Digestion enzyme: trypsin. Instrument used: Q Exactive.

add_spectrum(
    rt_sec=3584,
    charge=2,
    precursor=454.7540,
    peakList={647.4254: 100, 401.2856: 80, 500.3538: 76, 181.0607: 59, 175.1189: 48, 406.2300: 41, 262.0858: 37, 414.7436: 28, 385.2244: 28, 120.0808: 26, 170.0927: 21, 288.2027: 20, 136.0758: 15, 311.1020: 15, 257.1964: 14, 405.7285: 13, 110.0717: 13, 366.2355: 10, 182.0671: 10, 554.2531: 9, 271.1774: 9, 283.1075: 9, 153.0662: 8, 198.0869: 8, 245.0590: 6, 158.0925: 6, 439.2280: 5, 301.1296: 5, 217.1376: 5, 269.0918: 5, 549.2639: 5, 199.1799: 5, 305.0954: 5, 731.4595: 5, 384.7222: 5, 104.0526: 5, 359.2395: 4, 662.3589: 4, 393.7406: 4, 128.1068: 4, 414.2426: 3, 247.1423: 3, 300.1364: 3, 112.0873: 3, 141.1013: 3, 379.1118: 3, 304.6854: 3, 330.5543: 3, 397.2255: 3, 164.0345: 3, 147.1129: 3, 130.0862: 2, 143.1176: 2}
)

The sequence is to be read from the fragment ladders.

Taking the precursor at m/z 454.7540 with its charge of 2+, we get a neutral mass of 907.493 Da.

y ions: C-terminus first, starting mass water plus a proton (19.018):
y1 175.1189: +156.1011 = R
y2 288.2027: +113.0838 = L/I
y3 401.2856: +113.0829 = L/I
y4 500.3538: +99.0682 = V
y5 647.4254: +147.0716 = F
What is left from the last y ion to MH+: 261.08 = a gap that may be C(+57.02) + T, or M(+15.99) + N (this step gives no order)

Combined: [261.08 Da]FVLLR. These steps give only the mass of each gap. Each L may be isoleucine.

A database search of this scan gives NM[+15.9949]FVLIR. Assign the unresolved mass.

261.08 = NM[+15.9949] (calculated 261.078)
Peptide mass: 907.495 Da (calculated).

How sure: 99%
Labelled peaks: {"imm. M": 104.0526, "imm. R-NH3": 112.0873, "imm. F": 120.0808, "y1-NH3": 158.0925, "y1": 175.1189, "b2-CH4SO": 198.0869, "b2-NH3": 245.0590, "internal FV": 247.1423, "b2": 262.0858, "y2-NH3": 271.1774, "y2": 288.2027, "y3": 401.2856, "y4": 500.3538, "y5": 647.4254}